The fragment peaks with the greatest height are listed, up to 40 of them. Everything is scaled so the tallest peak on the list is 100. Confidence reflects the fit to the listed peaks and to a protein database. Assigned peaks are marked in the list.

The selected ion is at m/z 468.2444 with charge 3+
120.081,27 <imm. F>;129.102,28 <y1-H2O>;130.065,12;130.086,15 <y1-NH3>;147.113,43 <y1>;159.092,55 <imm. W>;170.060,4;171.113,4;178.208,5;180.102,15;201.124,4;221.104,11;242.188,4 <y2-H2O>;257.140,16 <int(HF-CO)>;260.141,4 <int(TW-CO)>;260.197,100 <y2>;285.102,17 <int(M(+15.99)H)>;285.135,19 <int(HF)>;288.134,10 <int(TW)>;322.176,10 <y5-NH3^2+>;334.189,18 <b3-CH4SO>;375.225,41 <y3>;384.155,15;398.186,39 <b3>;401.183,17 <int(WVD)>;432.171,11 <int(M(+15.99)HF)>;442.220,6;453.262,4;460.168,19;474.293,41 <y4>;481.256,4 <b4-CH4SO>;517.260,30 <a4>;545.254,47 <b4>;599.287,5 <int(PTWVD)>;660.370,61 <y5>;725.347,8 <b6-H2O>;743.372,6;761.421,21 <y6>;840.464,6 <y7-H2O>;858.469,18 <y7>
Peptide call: LM(+15.99)HFPTWVDLK
Posterior probability: 99%
Modifications: oxidation on M2 | Chemical formula: C67H99N15O16S | Mass error: -0.1 ppm | Intensity explained: 87% | Precursor neutral mass: 1401.711 Da | Stretches of unproven order: L1-H3

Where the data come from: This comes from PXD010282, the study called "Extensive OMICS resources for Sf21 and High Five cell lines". Species in the dataset: Spodoptera frugiperda and Trichoplusia ni. Digestion of the proteins employed trypsin. Processing: isotope clusters collapsed and converted to charge 1; other peaks left as measured.